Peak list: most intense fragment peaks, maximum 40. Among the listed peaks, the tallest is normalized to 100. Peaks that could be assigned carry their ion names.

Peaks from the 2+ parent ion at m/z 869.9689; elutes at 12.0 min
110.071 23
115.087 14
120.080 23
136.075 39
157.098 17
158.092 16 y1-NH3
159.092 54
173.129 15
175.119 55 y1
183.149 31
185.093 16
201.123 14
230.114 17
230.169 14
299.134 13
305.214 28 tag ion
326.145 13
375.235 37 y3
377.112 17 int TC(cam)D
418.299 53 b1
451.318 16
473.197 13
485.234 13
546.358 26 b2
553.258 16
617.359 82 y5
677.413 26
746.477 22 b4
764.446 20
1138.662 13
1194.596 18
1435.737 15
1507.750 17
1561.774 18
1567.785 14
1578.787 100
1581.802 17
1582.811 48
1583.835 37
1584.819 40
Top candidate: (tmtpro)-LQSLTC(cam)DLESLR
Assignment confidence: 0.99
Chemical formula: C67[13C]7H128N18[15N]2O25S
Mass error: -1.3 ppm
Cleavages seen: 6 of 11
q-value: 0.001
Organism: Homo sapiens
Cleavage: one end was not made by the enzyme
Order not shown by the fragments: S3-L4, T5-D7, L8-E9, S10-L11

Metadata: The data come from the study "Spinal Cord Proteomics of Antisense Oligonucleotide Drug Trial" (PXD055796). Sample species: Homo sapiens. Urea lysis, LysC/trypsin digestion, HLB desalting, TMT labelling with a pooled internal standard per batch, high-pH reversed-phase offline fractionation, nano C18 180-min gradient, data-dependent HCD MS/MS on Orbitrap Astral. The sample: run type: fraction series; material: spinal cord tissue; extract: high-pH reversed-phase peptide fraction; fraction: 87. The peptides come from proteins digested with trypsin. Recorded with HCD fragmentation (instrument: Orbitrap Astral).